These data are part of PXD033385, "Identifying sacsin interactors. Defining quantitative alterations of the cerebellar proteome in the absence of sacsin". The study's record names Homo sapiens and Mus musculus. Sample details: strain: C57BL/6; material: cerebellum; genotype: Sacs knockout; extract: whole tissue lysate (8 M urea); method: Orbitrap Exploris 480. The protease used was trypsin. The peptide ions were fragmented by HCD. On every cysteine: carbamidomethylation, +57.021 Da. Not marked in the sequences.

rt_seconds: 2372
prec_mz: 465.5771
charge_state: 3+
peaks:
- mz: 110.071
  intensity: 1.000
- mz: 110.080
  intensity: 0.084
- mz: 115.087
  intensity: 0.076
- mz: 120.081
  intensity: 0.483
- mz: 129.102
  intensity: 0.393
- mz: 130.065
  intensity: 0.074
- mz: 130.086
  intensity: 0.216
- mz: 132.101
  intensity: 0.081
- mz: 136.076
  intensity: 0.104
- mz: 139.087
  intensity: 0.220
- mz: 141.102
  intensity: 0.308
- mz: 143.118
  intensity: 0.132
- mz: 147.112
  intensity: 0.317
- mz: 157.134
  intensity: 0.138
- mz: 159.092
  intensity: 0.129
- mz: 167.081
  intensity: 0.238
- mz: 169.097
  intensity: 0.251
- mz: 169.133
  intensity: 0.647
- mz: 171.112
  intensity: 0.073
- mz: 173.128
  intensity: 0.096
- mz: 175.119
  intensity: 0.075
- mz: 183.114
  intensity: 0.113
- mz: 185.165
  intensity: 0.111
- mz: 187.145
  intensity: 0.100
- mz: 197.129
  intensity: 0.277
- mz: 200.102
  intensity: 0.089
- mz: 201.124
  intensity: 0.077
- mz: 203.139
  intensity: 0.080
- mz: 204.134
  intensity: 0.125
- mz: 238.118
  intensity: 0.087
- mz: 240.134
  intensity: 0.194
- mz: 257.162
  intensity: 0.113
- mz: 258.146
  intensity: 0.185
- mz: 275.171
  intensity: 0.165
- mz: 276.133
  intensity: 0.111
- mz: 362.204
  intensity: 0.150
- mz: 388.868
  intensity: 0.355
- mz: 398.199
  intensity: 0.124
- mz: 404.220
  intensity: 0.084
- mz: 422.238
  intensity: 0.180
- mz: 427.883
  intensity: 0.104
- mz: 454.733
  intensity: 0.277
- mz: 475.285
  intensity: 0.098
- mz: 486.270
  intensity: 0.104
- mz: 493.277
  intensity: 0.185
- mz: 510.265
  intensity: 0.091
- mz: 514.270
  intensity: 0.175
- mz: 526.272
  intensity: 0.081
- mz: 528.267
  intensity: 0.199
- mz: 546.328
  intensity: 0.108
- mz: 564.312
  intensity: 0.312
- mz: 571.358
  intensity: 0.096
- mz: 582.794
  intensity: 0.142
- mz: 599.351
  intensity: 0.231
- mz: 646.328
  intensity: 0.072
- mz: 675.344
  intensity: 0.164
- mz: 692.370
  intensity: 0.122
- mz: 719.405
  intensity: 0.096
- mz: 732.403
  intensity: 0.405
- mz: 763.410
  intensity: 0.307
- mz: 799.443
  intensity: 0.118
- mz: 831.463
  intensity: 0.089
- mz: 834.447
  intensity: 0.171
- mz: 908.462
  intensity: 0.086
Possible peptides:
* ERSLLHGDFHAL (prob. 55%)
* SLDWQMVFLQK (prob. 15%)
More than one sequence is compatible with the scan.
Annotated peaks (first sequence): 110.071 (Imm-H) | 120.081 (Imm-F) | 132.101 (y1) | 203.139 (y2) | 454.733 (b8^2) | 486.270 (b4) | 528.267 (b9^2) | 571.358 (a5) | 599.351 (b5) | 908.462 (b8)